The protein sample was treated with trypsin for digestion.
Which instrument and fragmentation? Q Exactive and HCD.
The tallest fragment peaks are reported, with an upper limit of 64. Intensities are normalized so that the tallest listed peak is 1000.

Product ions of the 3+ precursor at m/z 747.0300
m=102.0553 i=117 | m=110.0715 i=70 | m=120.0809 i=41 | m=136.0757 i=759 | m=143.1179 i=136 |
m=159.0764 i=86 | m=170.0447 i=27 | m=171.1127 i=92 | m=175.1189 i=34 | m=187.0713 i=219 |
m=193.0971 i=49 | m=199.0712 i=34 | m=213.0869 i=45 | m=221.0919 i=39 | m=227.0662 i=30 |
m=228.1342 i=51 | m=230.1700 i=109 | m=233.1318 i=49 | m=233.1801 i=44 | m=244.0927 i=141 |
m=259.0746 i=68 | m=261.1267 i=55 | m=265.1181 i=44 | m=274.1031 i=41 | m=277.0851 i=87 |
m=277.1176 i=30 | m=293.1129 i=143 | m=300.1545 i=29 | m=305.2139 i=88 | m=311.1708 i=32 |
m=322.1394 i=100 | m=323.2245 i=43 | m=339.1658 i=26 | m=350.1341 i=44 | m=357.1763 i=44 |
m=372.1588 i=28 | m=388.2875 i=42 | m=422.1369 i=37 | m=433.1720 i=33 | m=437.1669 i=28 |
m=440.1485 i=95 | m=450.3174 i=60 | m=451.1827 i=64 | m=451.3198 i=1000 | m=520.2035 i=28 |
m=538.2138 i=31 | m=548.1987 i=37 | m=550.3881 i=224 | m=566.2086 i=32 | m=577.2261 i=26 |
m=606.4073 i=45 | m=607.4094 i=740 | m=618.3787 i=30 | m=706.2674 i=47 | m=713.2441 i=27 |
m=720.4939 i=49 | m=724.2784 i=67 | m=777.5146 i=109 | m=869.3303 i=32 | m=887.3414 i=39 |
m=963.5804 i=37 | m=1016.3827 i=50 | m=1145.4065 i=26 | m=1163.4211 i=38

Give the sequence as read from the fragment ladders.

In neutral form, the 3+ precursor at m/z 747.0300 has a mass of 2238.068 Da.

y-ion series, C-terminus onward, starting at 19.018 (water plus a proton):
y1 451.3198: +432.3020 = K(+304.21)
y2 550.3881: +99.0683 = V
y3 607.4094: +57.0213 = G
y4 720.4939: +113.0845 = L/I
y5 777.5146: +57.0207 = G
y 963.5804: +186.0658 = possibly W, or A + D, or E + G (order not shown)
The last y ion falls 1275.50 short of MH+, which corresponds to a gap that this step does not resolve

b ladder, read from the N-terminal end, beginning with a proton (1.007):
b2 159.0764: +158.0691 = possibly A + S, or G + T (order not shown)
b3 322.1394: +163.0630 = Y
b4 451.1827: +129.0433 = E
b5 538.2138: +87.0311 = S
b 724.2784: +186.0646 = possibly W, or A + D, or E + G (order not shown)
b 887.3414: +163.0630 = Y
b 1016.3827: +129.0413 = E
b 1163.4211: +147.0384 = M(+15.99)

The complement of y 963.5804 lies 113.08 from b 1163.4211: L/I

The steps fix [158.0691 Da]YES[186.0646 Da]YEM[Oxidation]L[186.0658 Da]GLGVK[TMTpro], where a mass stands for residues that they leave open. L = Leu or Ile.

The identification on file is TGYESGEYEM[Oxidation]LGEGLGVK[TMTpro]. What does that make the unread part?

- TG: calculated 158.069, observed 158.0691
- GE: calculated 186.064, observed 186.0646
- GE: calculated 186.064, observed 186.0658
Its calculated mass is 2238.069 Da, and the precursor gives 2238.068.

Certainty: 99%
Explained peaks:
y1	451.3198
imm Y	136.0757
y3	607.4094
y2	550.3881
internal-GE	187.0713
internal-YE	293.1129
internal-GEG	244.0927
internal-LG-CO	143.1179
imm E	102.0553
y5	777.5146
b3	322.1394
internal-YEM[Oxidation]	440.1485
internal-LG	171.1127
cleaved tag	305.2139
internal-EM[Oxidation]	277.0851
b2	159.0764
internal-EM[Oxidation]-H2O	259.0746
b7	724.2784
b4	451.1827
internal-M[Oxidation]L	261.1267
internal-GLG	228.1342
b9	1016.3827
y4	720.4939
internal-M[Oxidation]L-CO	233.1318
internal-GY-CO	193.0971
b7-H2O	706.2674
internal-GYE	350.1341
internal-YE-CO	265.1181
internal-LGEG	357.1763
internal-ESG	274.1031
internal-GY	221.0919
b8	887.3414
b10	1163.4211
internal-YEM[Oxidation]-H2O	422.1369
y7	963.5804
b4-H2O	433.1720
b8-H2O	869.3303
b5	538.2138
internal-LGE	300.1545
b5-H2O	520.2035
internal-GYES	437.1669
b6-H2O	577.2261
b10-H2O	1145.4065